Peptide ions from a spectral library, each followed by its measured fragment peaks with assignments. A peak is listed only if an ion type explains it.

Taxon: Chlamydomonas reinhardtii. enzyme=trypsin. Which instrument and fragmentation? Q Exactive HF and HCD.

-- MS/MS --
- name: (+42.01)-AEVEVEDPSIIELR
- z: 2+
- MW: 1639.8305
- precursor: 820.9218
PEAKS
(158.092 m/z, 1.4) (y1-NH3)
(175.119 m/z, 18.1) (y1)
(243.097 m/z, 39.2) (b2)
(271.177 m/z, 1.3) (y2-NH3)
(288.202 m/z, 10.7) (y2)
(298.178 m/z, 1.5) (int(PSI))
(314.171 m/z, 12.9) (a3)
(324.156 m/z, 1.5) (b3-H2O)
(340.150 m/z, 3.9) (int(EVE-H2O))
(342.165 m/z, 38.3) (b3)
(358.161 m/z, 5.1) (int(EVE))
(417.244 m/z, 4.8) (y3)
(471.208 m/z, 25.5) (b4)
(530.328 m/z, 6.4) (y4)
(540.303 m/z, 1.3) (int(PSIIE))
(570.275 m/z, 3.5) (b5)
(730.449 m/z, 2.2) (y6)
(809.491 m/z, 2.1) (y7-H2O)
(810.464 m/z, 2.2) (y7-NH3)
(827.493 m/z, 100.0) (y7)
(1053.559 m/z, 3.2) (y9-H2O)
(1071.564 m/z, 29.1) (y9)
(1170.638 m/z, 20.9) (y10)
(1281.659 m/z, 4.0) (y11-H2O)
(1299.676 m/z, 16.9) (y11)
Reliability: confident, 99%

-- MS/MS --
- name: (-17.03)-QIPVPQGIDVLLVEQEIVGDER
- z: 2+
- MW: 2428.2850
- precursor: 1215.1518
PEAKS
(175.119 m/z, 26.7) (y1)
(197.128 m/z, 9.4) (a2)
(198.123 m/z, 9.7) (int(PQ-CO))
(226.118 m/z, 53.9) (int(PQ))
(283.140 m/z, 42.0) (int(PQG))
(304.161 m/z, 100.0) (y2)
(322.175 m/z, 22.6) (b3)
(393.251 m/z, 11.0) (a4)
(396.224 m/z, 48.2) (int(PQGI))
(419.187 m/z, 8.3) (y3)
(421.244 m/z, 13.1) (b4)
(422.239 m/z, 10.3) (int(PVPQ))
(476.209 m/z, 55.0) (y4)
(479.260 m/z, 7.9) (int(PVPQG))
(511.250 m/z, 69.5) (int(PQGID))
(575.278 m/z, 30.1) (y5)
(610.318 m/z, 42.2) (int(PQGIDV))
(646.354 m/z, 5.4) (b6)
(688.362 m/z, 20.9) (y6)
(703.376 m/z, 16.3) (b7)
(816.467 m/z, 8.0) (b8)
(817.403 m/z, 19.9) (y7)
(927.451 m/z, 4.0) (y8-H2O)
(928.436 m/z, 5.1) (y8-NH3)
(945.462 m/z, 29.9) (y8)
(996.525 m/z, 9.8) (y18-NH3(2+))
(1005.031 m/z, 40.5) (y18(2+))
(1030.557 m/z, 6.8) (b10)
(1056.498 m/z, 9.8) (y9-H2O)
(1057.486 m/z, 4.7) (y9-NH3)
(1074.505 m/z, 97.5) (y9)
(1143.631 m/z, 4.5) (b11)
(1173.573 m/z, 80.1) (y10)
(1268.639 m/z, 3.8) (y11-H2O)
(1286.660 m/z, 83.5) (y11)
(1399.745 m/z, 72.9) (y12)
(1498.813 m/z, 32.8) (y13)
(1596.802 m/z, 5.0) (y14-NH3)
(1613.837 m/z, 71.7) (y14)
(1726.920 m/z, 9.9) (y15)
(1783.950 m/z, 49.4) (y16)
(2009.062 m/z, 33.3) (y18)
Reliability: confident, 99%

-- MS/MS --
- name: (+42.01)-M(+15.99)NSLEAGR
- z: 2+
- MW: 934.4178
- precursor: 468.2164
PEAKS
(157.108 m/z, 1.3) (y1-H2O)
(158.092 m/z, 7.5) (y1-NH3)
(162.058 m/z, 15.1) (a1)
(173.128 m/z, 2.8) (int(SL-CO))
(174.087 m/z, 7.1) (int(NS-CO))
(175.118 m/z, 15.7) (y1)
(183.113 m/z, 1.6) (int(SL-H2O))
(184.071 m/z, 2.7) (int(NS-H2O))
(190.053 m/z, 98.0) (b1)
(201.123 m/z, 2.4) (int(SL))
(202.082 m/z, 9.6) (int(NS))
(215.113 m/z, 5.7) (y2-NH3)
(215.136 m/z, 1.1) (int(LE-CO))
(232.140 m/z, 10.4) (y2)
(240.097 m/z, 5.6) (b2-CH4SO)
(243.133 m/z, 2.1) (int(LE))
(286.150 m/z, 7.6) (y3-NH3)
(297.155 m/z, 3.5) (int(NSL-H2O))
(303.177 m/z, 40.5) (y3)
(304.096 m/z, 7.0) (b2)
(314.170 m/z, 1.4) (int(LEA))
(315.165 m/z, 5.2) (int(NSL))
(327.128 m/z, 3.2) (b3-CH4SO)
(330.162 m/z, 1.6) (int(SLE))
(363.130 m/z, 2.1) (a3)
(364.686 m/z, 1.2) (y7-H2O(2+))
(373.116 m/z, 11.6) (b3-H2O)
(391.127 m/z, 5.5) (b3)
(414.208 m/z, 6.9) (y4-H2O)
(415.196 m/z, 2.7) (y4-NH3)
(432.219 m/z, 46.8) (y4)
(436.215 m/z, 3.2) (precursor-CH4SO(2+))
(444.209 m/z, 2.6) (int(NSLE))
(528.278 m/z, 1.5) (y5-NH3)
(545.303 m/z, 46.4) (y5)
(614.324 m/z, 4.6) (y6-H2O)
(632.334 m/z, 29.3) (y6)
(728.369 m/z, 13.3) (y7-H2O)
(729.353 m/z, 34.2) (y7-NH3)
(746.378 m/z, 100.0) (y7)
Reliability: confident, 99%